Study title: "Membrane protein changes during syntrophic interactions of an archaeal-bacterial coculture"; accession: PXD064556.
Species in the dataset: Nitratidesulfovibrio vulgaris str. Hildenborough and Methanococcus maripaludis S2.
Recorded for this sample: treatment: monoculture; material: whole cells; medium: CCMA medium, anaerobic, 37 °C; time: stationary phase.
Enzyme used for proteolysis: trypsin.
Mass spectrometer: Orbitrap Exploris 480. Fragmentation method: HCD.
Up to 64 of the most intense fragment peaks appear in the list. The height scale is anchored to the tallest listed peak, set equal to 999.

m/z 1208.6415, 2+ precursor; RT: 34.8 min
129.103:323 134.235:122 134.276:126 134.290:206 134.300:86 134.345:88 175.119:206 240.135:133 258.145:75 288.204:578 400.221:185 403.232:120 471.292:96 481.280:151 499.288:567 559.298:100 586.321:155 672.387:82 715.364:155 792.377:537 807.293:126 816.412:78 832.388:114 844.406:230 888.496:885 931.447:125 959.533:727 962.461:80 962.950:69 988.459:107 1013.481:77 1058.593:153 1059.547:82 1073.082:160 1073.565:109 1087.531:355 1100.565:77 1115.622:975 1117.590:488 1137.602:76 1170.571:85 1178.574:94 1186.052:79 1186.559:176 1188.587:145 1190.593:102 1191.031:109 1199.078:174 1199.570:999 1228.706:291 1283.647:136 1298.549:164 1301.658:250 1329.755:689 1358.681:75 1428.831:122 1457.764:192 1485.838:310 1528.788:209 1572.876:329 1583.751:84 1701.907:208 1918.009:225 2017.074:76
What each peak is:
* 175.119 = y1
* 288.204 = y2
* 403.232 = y3
* 888.496 = y7
* 959.533 = y8
* 1058.593 = y9
* 1115.622 = y10
* 1228.706 = y11
* 1329.755 = y12
* 1428.831 = y13
* 1485.838 = y14
* 1572.876 = y15
* 1701.907 = y16
* 1918.009 = y18
* 2017.074 = y19
* 1073.082 = y20 2+
* 1137.602 = y21 2+
* 400.221 = b4
* 499.288 = b5
* 586.321 = b6
* 715.364 = b7
* 844.406 = b8
* 931.447 = b9
* 988.459 = b10
* 1087.531 = b11
* 1188.587 = b12
* 1301.658 = b13
* 1358.681 = b14
* 1457.764 = b15
* 1528.788 = b16
* 481.280 = b5-H2O
* 1170.571 = b12-H2O
* 1283.647 = b13-H2O
* 471.292 = a5
* 816.412 = a8
* 240.135 = internal-EK-H2O
* 258.145 = internal-EK
Ranked matches:
#1 AAEKVSEESGVTIGVAPQFLDLR - confident, 99%
PTMs: none
Monoisotopic mass: 2415.2646 Da